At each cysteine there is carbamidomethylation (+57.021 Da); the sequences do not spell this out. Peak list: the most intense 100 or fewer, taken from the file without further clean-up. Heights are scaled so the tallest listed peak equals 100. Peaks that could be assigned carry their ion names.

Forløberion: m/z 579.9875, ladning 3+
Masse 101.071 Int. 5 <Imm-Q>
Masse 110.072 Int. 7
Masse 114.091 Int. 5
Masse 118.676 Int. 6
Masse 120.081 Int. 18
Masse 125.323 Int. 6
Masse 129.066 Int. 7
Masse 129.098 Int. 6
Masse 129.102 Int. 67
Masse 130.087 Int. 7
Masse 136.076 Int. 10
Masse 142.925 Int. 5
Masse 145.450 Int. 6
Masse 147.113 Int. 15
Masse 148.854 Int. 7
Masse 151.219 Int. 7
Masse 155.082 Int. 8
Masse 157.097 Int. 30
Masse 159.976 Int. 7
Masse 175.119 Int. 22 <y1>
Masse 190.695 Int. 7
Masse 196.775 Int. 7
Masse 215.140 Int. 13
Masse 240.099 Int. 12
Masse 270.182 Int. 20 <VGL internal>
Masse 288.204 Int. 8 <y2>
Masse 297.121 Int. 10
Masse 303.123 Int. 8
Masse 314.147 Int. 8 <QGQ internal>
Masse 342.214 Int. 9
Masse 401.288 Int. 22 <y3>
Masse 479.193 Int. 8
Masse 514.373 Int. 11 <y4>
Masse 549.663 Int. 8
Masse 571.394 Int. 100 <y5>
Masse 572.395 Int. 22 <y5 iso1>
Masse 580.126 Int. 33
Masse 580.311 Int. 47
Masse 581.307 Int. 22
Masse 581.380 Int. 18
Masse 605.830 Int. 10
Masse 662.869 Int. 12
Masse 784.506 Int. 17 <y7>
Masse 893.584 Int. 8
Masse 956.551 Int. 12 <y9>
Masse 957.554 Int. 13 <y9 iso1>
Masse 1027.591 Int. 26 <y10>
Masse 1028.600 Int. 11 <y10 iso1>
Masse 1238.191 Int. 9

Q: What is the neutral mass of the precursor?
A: (m/z − 1.00728) × 3 = 1736.941 Da.

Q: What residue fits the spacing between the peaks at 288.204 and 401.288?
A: It works out to 113.084, which fits leucine or isoleucine (L/I) (residue mass 113.084).

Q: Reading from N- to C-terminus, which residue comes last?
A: Arginine (R)

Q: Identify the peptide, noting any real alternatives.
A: (ac)-ILEQGQAGDNVGLLLR
Match confidence: very strong

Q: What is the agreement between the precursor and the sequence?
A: The calculated m/z comes out at 579.9880, for an error of -0.8 ppm.

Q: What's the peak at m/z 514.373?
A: mz=514.373; ion=y4; description=the last 4 residues (LLLR), charge 1+

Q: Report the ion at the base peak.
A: m/z 571.394 is due to y5, that is, the last 5 residues (GLLLR), charge 1+.

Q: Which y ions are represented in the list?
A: y1, y2, y3, y4, y5, y7, y9 and y10.